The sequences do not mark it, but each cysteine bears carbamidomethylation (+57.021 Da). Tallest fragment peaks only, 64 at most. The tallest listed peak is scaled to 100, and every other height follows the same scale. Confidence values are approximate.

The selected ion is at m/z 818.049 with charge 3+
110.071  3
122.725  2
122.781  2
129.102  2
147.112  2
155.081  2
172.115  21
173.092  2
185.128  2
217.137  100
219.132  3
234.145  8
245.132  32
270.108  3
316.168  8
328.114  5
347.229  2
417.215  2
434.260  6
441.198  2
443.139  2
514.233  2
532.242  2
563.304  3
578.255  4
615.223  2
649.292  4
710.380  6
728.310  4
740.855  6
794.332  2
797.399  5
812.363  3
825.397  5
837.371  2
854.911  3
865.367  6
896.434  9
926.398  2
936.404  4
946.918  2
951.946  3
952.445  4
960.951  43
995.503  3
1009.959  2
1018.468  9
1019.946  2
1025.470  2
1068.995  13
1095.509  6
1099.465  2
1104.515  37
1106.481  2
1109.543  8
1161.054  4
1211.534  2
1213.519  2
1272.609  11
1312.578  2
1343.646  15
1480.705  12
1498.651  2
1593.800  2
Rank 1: MIATDPDDIHAYNVADFESLSK
How sure: 99%
Modifications: none
Molecular formula: C107H162N26O38S
Calculated monoisotopic mass: 2451.1264 Da
Explained intensity: 83%
Bond coverage: 19 of 21
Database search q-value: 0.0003
From protein: Collagen type XII alpha 1 chain (Col12a1, A0A0G2KAJ7)
Protein's organism: Rattus norvegicus
Neutral mass: 2451.125 Da
Order not fixed by the main ion series: P6-D7, D16-F17
Peak identities: 147.112: y1 +K | 234.145: y2 +S | 347.229: y3 +L | 434.260: y4 +S | 563.304: y5 +E | 825.397: y7 +DF | 896.434: y8 +A | 995.503: y9 +V | 1109.543: y10 +N | 1272.609: y11 +Y | 1343.646: y12 +A | 1480.705: y13 +H | 740.855: y13^2+ | 1593.800: y14 +I | 797.399: y14^2+ | 854.911: y15^2+ +D | 960.951: y17^2+ +PD | 1018.468: y18^2+ +D | 1068.995: y19^2+ +T | 1104.515: y20^2+ +A | 1161.054: y21^2+ +I | 245.132: b2 +MI | 316.168: b3 +A | 417.215: b4 +T | 532.242: b5 +D | 129.102: y1-H2O | 951.946: y17-H2O^2+ | 952.445: y17-NH3^2+ | 1095.509: y20-H2O^2+ | 514.233: b5-H2O | 217.137: a2 | 155.081: int AT-H2O | 173.092: int AT | 185.128: int IA | 328.114: int DPD | 441.198: int PDDI | 443.139: int DPDD | 578.255: int PDDIH | 649.292: int PDDIHA | 110.071: immonium H

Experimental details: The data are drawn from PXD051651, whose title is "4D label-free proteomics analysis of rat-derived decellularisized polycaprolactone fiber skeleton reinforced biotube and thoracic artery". Source species: Rattus norvegicus. Conditions of this sample: material: decellularized polycaprolactone fiber reinforced biotube. Protein cleavage by trypsin. Note that the data were acquired on Orbitrap Fusion with HCD fragmentation.